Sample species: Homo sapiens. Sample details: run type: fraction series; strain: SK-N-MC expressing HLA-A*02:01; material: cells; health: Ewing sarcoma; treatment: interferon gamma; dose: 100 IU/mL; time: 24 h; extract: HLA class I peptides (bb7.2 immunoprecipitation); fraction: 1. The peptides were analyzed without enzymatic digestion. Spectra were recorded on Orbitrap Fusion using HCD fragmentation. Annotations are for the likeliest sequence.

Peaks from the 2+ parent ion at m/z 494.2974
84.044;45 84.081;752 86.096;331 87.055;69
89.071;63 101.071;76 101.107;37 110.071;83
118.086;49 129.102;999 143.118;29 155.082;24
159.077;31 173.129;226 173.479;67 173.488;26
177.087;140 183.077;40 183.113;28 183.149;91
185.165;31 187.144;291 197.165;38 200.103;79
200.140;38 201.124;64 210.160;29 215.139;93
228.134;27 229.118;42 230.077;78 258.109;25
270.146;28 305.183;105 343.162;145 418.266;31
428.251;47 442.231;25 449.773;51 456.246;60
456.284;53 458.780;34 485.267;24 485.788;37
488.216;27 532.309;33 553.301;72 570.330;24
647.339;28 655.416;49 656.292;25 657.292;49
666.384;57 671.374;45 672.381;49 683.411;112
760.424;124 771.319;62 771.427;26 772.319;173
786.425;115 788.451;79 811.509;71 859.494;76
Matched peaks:
m/z 177.087: y2
m/z 305.183: y3
m/z 418.266: y4
m/z 532.309: y5
m/z 647.339: y6
m/z 760.424: y7
m/z 859.494: y8
m/z 456.284: b4
m/z 570.330: b5
m/z 683.411: b6
m/z 811.509: b7
m/z 449.773: b8++
m/z 159.077: y2-H2O
m/z 201.124: y4-NH3++
m/z 210.160: b2-H2O
m/z 553.301: b5-NH3
m/z 666.384: b6-NH3
m/z 101.107: a1
m/z 655.416: a6
m/z 485.788: prec-NH3++
m/z 343.162: int(LDN)
m/z 442.231: int(VLDN)
m/z 456.246: int(LDNI)
m/z 84.081: immonium K-NH3
m/z 86.096: immonium L/I
m/z 87.055: immonium N
Sequence: KVLDNIKSA - almost certain, 99%
Molecular formula: C43H78N12O14 | Error: +4.3 ppm | Share of listed intensity explained: 44% | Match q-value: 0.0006 | Protein match: NHL repeat-containing protein 2 (NHLRC2, Q8NBF2) | Observed mass: 986.580 Da